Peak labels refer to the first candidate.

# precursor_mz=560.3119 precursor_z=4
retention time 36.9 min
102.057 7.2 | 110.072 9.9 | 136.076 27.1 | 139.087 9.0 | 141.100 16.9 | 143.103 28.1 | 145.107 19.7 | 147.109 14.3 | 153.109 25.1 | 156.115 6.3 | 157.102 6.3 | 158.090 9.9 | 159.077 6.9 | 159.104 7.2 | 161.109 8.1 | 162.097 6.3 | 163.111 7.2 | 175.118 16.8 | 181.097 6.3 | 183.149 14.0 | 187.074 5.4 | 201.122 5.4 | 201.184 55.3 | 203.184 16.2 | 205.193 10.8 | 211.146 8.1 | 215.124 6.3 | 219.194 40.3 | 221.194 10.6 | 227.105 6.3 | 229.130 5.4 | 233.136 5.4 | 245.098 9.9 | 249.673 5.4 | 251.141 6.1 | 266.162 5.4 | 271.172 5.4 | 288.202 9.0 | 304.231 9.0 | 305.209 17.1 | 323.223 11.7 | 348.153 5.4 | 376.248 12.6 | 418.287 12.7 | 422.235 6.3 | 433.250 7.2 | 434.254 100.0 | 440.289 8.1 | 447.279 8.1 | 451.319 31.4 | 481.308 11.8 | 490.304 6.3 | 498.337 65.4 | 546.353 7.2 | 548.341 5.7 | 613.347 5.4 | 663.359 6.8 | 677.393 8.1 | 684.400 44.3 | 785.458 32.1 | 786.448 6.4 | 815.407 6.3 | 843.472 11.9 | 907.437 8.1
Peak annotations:
- 175.118: y_1+ +R
- 288.202: y_2+ +I
- 498.337: y_4+ +PL
- 249.673: y_4++
- 684.400: y_6+ +GE
- 785.458: y_7+ +T
- 434.254: b_1+ +[iTRAQ8plex]-E
- 613.347: b_5++
- 158.090: y_1-NH3+
- 271.172: y_2-NH3+
- 481.308: y_4-NH3+
- 663.359: int. K[iTRAQ8plex]DD
- 677.393: int. PM[Oxidation]K[iTRAQ8plex]
Top hit: [iTRAQ8plex]-EPM[Oxidation]K[iTRAQ8plex]DDITGEPLIR
Probability: 99%
Formula: C83[13C]14H164N24[15N]2O31S
Theoretical neutral mass: 2237.2187 Da
Error: -0.1 ppm
Bonds covered: 7 of 13
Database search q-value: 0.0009
Protein match: Adenylate kinase 2, mitochondrial (AK2, P54819)
Protein's organism: Homo sapiens
Precursor neutral mass: 2237.218 Da

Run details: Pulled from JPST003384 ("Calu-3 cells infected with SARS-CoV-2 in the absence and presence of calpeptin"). This sample is of Homo sapiens origin. Recorded for this sample: strain: Calu-3; material: cells. Digestion of the proteins employed trypsin. The experiment used TripleTOF 5600 as its mass spectrometer.